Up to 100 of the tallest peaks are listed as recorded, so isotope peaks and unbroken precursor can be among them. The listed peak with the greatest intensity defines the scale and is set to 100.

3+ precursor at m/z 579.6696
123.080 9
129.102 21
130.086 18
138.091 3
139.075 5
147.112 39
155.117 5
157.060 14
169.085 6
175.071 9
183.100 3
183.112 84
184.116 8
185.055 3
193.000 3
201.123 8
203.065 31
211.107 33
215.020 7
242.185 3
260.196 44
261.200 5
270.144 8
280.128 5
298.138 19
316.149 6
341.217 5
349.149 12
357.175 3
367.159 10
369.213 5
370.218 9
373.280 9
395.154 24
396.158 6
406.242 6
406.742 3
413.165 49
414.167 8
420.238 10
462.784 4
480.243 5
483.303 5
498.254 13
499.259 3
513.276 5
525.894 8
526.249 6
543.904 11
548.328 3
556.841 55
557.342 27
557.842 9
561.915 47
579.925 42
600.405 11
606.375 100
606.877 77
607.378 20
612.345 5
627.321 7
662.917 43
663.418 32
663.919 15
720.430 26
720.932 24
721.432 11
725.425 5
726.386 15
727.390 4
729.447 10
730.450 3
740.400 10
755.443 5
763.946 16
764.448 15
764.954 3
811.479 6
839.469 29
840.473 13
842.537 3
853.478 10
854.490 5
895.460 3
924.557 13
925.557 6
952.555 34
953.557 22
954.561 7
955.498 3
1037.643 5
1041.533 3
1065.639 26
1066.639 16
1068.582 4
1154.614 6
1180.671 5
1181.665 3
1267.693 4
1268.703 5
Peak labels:
| m/z | ion |
|---|---|
| 147.112 | y1 |
| 260.196 | y2 |
| 373.280 | y3 |
| 600.405 | y5 |
| 729.447 | y6 |
| 842.537 | y7 |
| 556.841 | y9(2+) |
| 606.375 | y10(2+) |
| 662.917 | y11(2+) |
| 720.430 | y12(2+) |
| 763.946 | y13(2+) |
| 211.107 | b2 |
| 298.138 | b3 |
| 413.165 | b4 |
| 526.249 | b5 |
| 895.460 | b8 |
| 129.102 | y1-H2O |
| 130.086 | y1-NH3 |
| 242.185 | y2-H2O |
| 548.328 | y9-NH3(2+) |
| 280.128 | b3-H2O |
| 395.154 | b4-H2O |
| 183.112 | a2 |
| 270.144 | a3 |
| 498.254 | a5 |
| 175.071 | SD-CO internal |
| 185.055 | SD-H2O internal |
| 203.065 | SD internal |
| 316.149 | SDI internal |
| 341.217 | NII internal |
| 357.175 | IEN internal |
| 370.218 | VNR internal |
| 483.303 | IVNR internal |
| 513.276 | NRIE internal |
| 184.116 | a2 M+1 |
| 261.200 | y2 M+1 |
| 396.158 | b4-H2O M+1 |
| 414.167 | b4 M+1 |
| 499.259 | a5 M+1 |
| 557.342 | y9(2+) M+1 |
| 557.842 | y9(2+) M+2 |
| 606.877 | y10(2+) M+1 |
| 607.378 | y10(2+) M+2 |
| 663.418 | y11(2+) M+1 |
| 663.919 | y11(2+) M+2 |
| 720.932 | y12(2+) M+1 |
| 721.432 | y12(2+) M+2 |
| 730.450 | y6 M+1 |
| 764.448 | y13(2+) M+1 |
| 764.954 | y13(2+) M+2 |
Candidates, best first:
1. (pyro)-QVSDIVNRIENIIIK (prob. 0.99)
PTMs: cyclisation to pyroglutamate on the N-terminus
Elemental formula: C77H133N21O24
Error: +2.1 ppm
Bond coverage: 11 of 14
From protein: Phosphatidylethanolamine N-methyltransferase (CHO2, P05374)
Species: Saccharomyces cerevisiae
Residues the ladder does not order: Q1-V2, N7-R8, N11-I12

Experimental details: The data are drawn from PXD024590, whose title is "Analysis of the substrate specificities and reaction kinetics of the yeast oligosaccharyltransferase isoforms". The sample was taken from Saccharomyces cerevisiae. The sample: strain: BY4742 derivative; material: purified oligosaccharyltransferase complex; genotype: OST3 complex only (ost6 deletion, OST3 overexpression, OST4-1D4 tag); extract: tryptic peptides, EndoH deglycosylated. The digestion used trypsin. Mass spectrometer Q Exactive, fragmentation HCD.